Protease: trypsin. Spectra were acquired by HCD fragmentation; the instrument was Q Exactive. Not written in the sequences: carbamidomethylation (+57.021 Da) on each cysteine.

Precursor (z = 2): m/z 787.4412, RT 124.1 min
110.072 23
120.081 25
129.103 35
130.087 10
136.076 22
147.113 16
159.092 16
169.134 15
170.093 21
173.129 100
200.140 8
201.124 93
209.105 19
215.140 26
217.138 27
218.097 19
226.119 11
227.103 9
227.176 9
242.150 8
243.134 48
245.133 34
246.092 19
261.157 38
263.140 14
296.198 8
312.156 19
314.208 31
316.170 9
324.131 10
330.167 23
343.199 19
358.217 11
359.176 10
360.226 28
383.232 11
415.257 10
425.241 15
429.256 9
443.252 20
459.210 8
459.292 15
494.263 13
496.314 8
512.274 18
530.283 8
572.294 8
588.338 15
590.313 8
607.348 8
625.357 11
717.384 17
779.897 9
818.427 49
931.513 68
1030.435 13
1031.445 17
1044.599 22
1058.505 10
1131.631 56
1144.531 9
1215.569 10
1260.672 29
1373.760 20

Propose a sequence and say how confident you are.
SILESILTEEVVNK, confident, 99%

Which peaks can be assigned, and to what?
129.103 is y1-H2O+ | 130.087 is y1-NH3+ | 147.113 is y1+ | 173.129 is a2+ | 201.124 is b2+ | 215.140 is int(LT) | 227.176 is int(IL) | 243.134 is int(LE) | 261.157 is y2+ | 296.198 is b3-H2O+ | 312.156 is int(LES-H2O) | 314.208 is b3+ | 330.167 is int(LES) | 343.199 is y3-NH3+ | 360.226 is y3+ | 415.257 is a4+ | 425.241 is b4-H2O+ | 443.252 is b4+ | 459.210 is int(TEEV) | 459.292 is y4+ | 512.274 is b5-H2O+ | 530.283 is b5+ | 588.338 is y5+ | 625.357 is b6-H2O+ | 717.384 is y6+ | 818.427 is y7+ | 931.513 is y8+ | 1044.599 is y9+ | 1131.631 is y10+ | 1260.672 is y11+ | 1373.760 is y12+

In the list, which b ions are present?
b2, b3, b4 and b5.

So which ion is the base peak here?
That's a2+ at m/z 173.129, in other words the first 2 residues (SI), charge 1+, minus CO.

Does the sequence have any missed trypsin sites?
It has none.